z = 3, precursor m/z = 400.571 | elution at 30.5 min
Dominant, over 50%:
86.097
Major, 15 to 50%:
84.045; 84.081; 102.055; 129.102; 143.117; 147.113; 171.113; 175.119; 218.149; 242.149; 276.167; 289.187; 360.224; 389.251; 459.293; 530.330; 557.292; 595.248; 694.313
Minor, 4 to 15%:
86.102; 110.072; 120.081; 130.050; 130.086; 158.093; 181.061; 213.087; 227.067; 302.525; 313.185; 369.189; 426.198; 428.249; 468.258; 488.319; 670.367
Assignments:
imm(E-H2O)	84.05
imm(K-NH3)	84.08
imm(L/I)	86.10
imm(E)	102.06
y1-H2O	129.10
y1-NH3	130.09
internal AV-CO	143.12
y1	147.11
internal AV	171.11
y2	218.15
internal AVA	242.15
y3	289.19
internal AVAA	313.19
y4	360.22
b4	428.25
y5	459.29
y6	530.33
b5	557.29
Shortlist:
1. KADIELAVAAAK (firm)
Chemical formula: C53H94N14O17 | Calculated mass: 1198.6921 Da | Share of listed intensity explained: 68% | Observed mass: 1198.691 Da | Order taken from the database: K1-I4

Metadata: This one is from Microbacterium sp. Experimental condition: strain: HG3. Enzymatic digestion was performed using trypsin. Measurements were performed with Q Exactive HF as the instrument.